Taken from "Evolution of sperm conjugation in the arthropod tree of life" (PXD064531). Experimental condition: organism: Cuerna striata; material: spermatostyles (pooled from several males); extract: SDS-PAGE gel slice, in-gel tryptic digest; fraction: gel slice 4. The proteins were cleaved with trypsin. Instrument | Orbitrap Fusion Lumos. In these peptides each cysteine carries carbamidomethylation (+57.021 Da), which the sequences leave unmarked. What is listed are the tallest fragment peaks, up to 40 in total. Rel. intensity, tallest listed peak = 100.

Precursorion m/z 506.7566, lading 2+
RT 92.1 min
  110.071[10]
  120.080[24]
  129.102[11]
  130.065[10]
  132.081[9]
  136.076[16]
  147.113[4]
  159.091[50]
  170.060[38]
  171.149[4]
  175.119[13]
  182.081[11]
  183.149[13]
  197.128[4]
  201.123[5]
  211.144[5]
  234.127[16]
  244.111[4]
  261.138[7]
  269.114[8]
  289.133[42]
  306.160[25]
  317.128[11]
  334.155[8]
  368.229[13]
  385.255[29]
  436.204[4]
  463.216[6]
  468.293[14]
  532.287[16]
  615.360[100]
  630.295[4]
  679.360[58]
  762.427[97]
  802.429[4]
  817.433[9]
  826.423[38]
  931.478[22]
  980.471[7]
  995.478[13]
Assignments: y1 +R = 175.119, y3 +PL = 385.255, y4 +M[+15.9949] = 532.287, y5 +F = 679.360, y6 +F = 826.423, b2 +WF = 334.155, y3-NH3 = 368.229, y4-CH4SO = 468.293, y5-CH4SO = 615.360, y6-CH4SO = 762.427, b3-H2O = 463.216, a2 = 306.160, imm(F) = 120.080, imm(W) = 159.091
Hits: {"WFFM[+15.9949]PLR": "firm"}
PTMs: oxidation on M4
Elemental formula: C51H69N11O9S
Precursor mass error: -1.4 ppm
Explained intensity: 63%